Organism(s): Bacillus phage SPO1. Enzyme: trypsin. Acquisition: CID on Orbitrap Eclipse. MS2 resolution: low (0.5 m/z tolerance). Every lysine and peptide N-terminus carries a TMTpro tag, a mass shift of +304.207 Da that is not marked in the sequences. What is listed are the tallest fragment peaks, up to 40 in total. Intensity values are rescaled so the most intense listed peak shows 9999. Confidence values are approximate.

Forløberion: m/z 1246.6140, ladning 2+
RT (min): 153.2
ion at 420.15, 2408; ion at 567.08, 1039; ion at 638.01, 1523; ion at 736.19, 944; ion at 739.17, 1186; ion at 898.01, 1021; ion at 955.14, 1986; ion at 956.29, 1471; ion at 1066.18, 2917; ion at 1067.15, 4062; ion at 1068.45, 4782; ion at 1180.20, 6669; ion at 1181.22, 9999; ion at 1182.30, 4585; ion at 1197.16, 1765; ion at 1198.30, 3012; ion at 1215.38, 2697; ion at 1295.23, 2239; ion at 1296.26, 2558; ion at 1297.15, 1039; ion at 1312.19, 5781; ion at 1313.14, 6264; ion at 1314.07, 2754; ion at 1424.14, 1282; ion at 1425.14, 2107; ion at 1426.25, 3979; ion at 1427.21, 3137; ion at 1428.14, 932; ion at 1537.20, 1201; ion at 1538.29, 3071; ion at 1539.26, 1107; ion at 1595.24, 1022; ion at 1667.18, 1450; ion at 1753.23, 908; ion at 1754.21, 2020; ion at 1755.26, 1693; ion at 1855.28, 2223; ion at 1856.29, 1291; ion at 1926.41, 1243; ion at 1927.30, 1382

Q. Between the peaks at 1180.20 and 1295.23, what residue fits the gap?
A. Between the peaks lies a gap of 115.03, matching aspartate (D), for which the residue mass is 115.03.

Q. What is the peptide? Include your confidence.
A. DFATSELEDNPAYQYAVVR
Est. probability: 0.99
Lower-ranked matches: none in contention

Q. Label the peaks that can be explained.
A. b1 (420.15); b2 (567.08); b3 (638.01); b4 (739.17); y7 (898.01); b6 (955.14); b6 13C (956.29); y9 (1066.18); b7 (1068.45); y10 (1180.20); b8 (1197.16); y11 (1295.23); b9 (1312.19); b10 (1426.25); b10 13C (1427.21)

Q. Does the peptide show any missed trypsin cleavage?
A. No missed cleavages.